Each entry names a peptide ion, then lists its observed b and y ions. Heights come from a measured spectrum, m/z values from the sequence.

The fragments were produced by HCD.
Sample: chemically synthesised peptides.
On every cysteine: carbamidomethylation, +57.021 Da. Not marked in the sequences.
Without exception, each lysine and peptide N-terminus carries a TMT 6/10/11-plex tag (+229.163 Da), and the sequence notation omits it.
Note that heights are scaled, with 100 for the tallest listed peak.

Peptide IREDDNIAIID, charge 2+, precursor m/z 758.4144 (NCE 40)
247.129  17 y2
343.254  6 b1
429.730  68 b5^2
486.751  100 b6^2
499.355  3 b2
543.293  72 b7^2
578.812  71 b8^2
635.354  7 b9^2
743.425  10 b4
858.452  27 b5
972.495  34 b6
1085.579  12 b7
1156.616  26 b8
1269.700  3 b9

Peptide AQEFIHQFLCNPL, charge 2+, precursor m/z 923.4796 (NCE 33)
229.155  31 y2
301.207  3 b1
343.198  7 y3
429.266  3 b2
478.264  31 b6^2
503.228  3 y4
542.293  100 b7^2
558.308  10 b3
615.827  73 b8^2
672.369  42 b9^2
705.377  24 b4
752.384  18 b10^2
763.381  1 y6
809.406  46 b11^2
818.461  45 b5
857.932  4 b12^2
891.439  1 y7
955.520  23 b6
1028.498  2 y8
1083.578  15 b7
1230.647  8 b8
1343.731  7 b9
1503.762  1 b10
1617.805  2 b11

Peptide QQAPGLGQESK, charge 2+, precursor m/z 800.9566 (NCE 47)
358.229  100 b1
376.276  18 y1
463.308  22 y2
486.287  84 b2
557.324  21 b3
558.317  8 y9^2
592.350  10 y3
654.377  2 b4
711.399  6 b5
720.409  3 y4
777.430  10 y5
824.483  3 b6
890.514  2 y6
947.536  5 y7
1044.589  7 y8